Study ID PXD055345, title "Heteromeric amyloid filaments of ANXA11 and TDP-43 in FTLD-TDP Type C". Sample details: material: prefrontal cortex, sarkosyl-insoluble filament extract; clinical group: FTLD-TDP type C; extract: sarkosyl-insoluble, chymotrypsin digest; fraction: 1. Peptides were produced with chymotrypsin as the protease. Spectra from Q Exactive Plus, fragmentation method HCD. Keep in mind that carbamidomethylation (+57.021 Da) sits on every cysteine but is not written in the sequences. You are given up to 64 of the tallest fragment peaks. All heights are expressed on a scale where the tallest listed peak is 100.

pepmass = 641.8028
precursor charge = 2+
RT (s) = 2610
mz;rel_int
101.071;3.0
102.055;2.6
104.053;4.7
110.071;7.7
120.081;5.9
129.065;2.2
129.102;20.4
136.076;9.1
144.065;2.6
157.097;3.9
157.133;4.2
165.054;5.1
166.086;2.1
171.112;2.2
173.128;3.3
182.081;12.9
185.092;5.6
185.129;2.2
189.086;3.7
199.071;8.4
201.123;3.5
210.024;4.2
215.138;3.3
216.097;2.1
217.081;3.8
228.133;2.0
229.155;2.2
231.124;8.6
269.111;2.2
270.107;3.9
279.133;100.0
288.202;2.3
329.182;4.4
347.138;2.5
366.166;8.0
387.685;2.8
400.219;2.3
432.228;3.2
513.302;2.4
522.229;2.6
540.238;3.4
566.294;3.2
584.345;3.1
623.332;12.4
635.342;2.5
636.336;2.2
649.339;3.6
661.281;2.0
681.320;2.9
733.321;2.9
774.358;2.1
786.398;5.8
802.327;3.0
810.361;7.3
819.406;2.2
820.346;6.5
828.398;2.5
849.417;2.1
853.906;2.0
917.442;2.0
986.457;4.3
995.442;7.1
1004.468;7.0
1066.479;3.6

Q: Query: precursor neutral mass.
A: Evaluating 2 × (m/z − 1.00728) gives 1281.591 Da.

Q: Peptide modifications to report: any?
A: No, none.

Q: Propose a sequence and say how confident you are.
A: AIKEAASDMSPY
Match probability: 0.99

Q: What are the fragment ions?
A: imm(E) 102.055; imm(M) 104.053; imm(Y) 136.076; SP-CO internal 157.097; a2 157.133; y1 182.081; SP internal 185.092; b2 185.129; y2 279.133; KEA internal 329.182; y3 366.166; KEAA internal 400.219; b5 513.302; b6 584.345; b8 786.398; b9 917.442; b10-H2O 986.457; b10 1004.468

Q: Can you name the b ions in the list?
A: b2, b5, b6, b8, b9 and b10.

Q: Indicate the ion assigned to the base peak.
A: The signal at m/z 279.133 corresponds to y2, namely the last 2 residues (PY), charge 1+.

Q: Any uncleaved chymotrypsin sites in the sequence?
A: It has none.